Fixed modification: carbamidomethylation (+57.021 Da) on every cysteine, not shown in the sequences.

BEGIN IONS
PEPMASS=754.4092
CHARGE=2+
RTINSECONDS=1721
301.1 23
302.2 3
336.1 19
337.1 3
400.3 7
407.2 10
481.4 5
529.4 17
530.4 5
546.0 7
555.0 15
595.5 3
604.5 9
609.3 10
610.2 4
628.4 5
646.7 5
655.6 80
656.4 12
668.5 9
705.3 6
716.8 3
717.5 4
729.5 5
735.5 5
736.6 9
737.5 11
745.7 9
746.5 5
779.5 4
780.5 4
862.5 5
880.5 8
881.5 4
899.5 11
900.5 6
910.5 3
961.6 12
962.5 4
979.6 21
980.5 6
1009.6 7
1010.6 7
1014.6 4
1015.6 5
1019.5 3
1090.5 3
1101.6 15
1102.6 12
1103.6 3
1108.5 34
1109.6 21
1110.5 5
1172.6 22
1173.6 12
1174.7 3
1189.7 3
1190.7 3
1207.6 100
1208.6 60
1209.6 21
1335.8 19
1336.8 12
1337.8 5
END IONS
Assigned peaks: 301.1 y3, 336.1 b3, 400.3 y4, 407.2 b4, 529.4 y5, 530.4 y5 isotope, 555.0 b10^2, 604.5 b11^2, 609.3 b6, 628.4 y6, 655.6 y12^2, 668.5 b12^2, 729.5 y7, 779.5 b7, 862.5 b8-18, 880.5 b8, 899.5 y8, 900.5 y8 isotope, 979.6 b9, 980.5 b9 isotope, 1014.6 y9, 1090.5 b10-18, 1101.6 y10, 1102.6 y10 isotope, 1108.5 b10, 1109.6 b10 isotope, 1172.6 y11, 1173.6 y11 isotope, 1189.7 b11-18, 1190.7 b11-17, 1207.6 b11, 1208.6 b11 isotope, 1335.8 b12, 1336.8 b12 isotope
Possible identities: {"VVHASDK[Acetyl]TVEVKPG": "99%"}
Mods: acetylation on K7
Molecular formula: C66H110N18O22
Monoisotopic mass: 1506.8042 Da
Mass error: -0.2 ppm
Bond coverage: 11 of 13
Protein match: Histone acetyltransferase p300 (EP300, Q09472)
Protein's organism: Homo sapiens
Peptide ends: one end was not made by the enzyme
Order not fixed by the main ion series: P13-G14

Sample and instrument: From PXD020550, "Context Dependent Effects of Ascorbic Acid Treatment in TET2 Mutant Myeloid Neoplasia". Taxon: Homo sapiens. The study examines how ascorbic acid restores TET2 dioxygenase activity in TET2-mutant myeloid neoplasia and how lysine acetylation of TET2 modulates this effect. These runs are LC-MS/MS analyses of TET2 protein, ectopically expressed in HEK293T cells and immunoprecipitated, to map lysine acetylation sites. Proteins were proteolysed with trypsin. Instrument and fragmentation method: LTQ Orbitrap Elite, CID. Fragment m/z values are accurate only to about 0.5.